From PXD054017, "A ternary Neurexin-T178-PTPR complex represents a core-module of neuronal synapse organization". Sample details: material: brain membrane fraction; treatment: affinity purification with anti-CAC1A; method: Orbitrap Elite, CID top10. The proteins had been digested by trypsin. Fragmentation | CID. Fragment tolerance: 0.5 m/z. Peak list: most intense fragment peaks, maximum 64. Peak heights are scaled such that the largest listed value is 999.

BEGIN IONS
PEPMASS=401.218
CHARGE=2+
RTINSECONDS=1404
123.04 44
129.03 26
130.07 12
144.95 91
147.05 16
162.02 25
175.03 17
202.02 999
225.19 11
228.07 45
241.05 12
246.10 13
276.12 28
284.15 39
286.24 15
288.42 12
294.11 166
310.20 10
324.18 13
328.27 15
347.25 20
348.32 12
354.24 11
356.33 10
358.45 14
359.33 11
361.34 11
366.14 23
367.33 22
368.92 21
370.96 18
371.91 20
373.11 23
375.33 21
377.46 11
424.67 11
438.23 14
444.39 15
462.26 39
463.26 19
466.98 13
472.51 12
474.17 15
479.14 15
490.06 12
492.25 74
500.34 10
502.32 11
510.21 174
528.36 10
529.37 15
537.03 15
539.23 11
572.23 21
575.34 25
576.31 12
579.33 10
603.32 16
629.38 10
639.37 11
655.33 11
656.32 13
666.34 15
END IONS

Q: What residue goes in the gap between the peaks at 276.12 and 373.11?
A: With a residue mass of 97.05, proline (P) matches the gap of 96.99.

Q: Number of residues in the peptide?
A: The peptide is 8 residues long.

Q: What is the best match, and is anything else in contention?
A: GSGRAPTR [90%]

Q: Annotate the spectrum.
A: y2 (276.12), y3 (373.11), b2 (144.95), b3 (202.02)